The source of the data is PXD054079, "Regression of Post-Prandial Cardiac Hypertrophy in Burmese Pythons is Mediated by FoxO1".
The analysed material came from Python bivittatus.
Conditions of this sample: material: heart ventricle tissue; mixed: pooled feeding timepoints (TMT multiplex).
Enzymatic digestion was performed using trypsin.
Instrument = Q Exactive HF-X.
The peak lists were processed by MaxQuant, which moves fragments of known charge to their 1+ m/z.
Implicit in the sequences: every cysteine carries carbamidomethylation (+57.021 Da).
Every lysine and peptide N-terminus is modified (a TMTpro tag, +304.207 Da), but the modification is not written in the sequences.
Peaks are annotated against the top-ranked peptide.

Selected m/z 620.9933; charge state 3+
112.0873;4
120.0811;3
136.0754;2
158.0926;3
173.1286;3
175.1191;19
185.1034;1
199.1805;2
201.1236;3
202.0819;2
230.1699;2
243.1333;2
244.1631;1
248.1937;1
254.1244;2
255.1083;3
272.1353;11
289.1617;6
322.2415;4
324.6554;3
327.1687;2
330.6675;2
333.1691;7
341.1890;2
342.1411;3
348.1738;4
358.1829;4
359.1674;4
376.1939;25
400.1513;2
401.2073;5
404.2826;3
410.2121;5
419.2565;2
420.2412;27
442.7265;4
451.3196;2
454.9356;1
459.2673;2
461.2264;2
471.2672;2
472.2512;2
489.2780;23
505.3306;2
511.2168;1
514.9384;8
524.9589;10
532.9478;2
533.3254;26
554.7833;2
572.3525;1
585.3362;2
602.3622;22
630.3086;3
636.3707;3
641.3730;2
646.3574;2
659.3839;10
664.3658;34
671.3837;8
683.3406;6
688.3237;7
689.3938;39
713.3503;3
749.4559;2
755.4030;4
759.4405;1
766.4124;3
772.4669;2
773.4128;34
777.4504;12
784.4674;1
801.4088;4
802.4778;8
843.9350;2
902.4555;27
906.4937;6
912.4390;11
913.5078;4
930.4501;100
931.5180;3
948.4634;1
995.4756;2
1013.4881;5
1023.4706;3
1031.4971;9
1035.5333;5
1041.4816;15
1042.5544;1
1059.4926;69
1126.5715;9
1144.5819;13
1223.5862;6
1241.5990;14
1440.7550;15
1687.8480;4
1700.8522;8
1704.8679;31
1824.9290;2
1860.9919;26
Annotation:
* 112.0873 = immonium R-NH3
* 158.0926 = y1-NH3
* 173.1286 = int LS-CO
* 175.1191 = y1
* 201.1236 = int LS
* 202.0819 = int SN
* 243.1333 = int EL
* 272.1353 = y2-NH3
* 289.1617 = y2
* 358.1829 = y3-H2O
* 359.1674 = y3-NH3
* 376.1939 = y3
* 420.2412 = b1
* 471.2672 = y4-H2O
* 472.2512 = y4-NH3
* 489.2780 = y4
* 505.3306 = a2
* 511.2168 = int IMLE[Cation:Al]
* 533.3254 = b2
* 585.3362 = y5-NH3
* 602.3622 = y5
* 636.3707 = a3
* 646.3574 = b3-H2O
* 664.3658 = b3
* 671.3837 = y6-H2O
* 689.3938 = y6
* 749.4559 = a4
* 759.4405 = b4-H2O
* 777.4504 = b4
* 784.4674 = y7-H2O
* 802.4778 = y7
* 902.4555 = a5
* 912.4390 = b5-H2O
* 913.5078 = y8-H2O
* 930.4501 = b5
* 931.5180 = y8
* 1031.4971 = a6
* 1041.4816 = b6-H2O
* 1059.4926 = b6
* 1241.5990 = b8-H2O
Top hit: DIMLEELSLLSNR plus an aluminium ion in place of three protons (+23.958 Da), site not determined, probability 90%
Protein: Myozenin-2 (MYOZ2, A0A9F2R268)
Protein positions: 41-53
Organism: Python bivittatus
Measured neutral mass: 1859.958 Da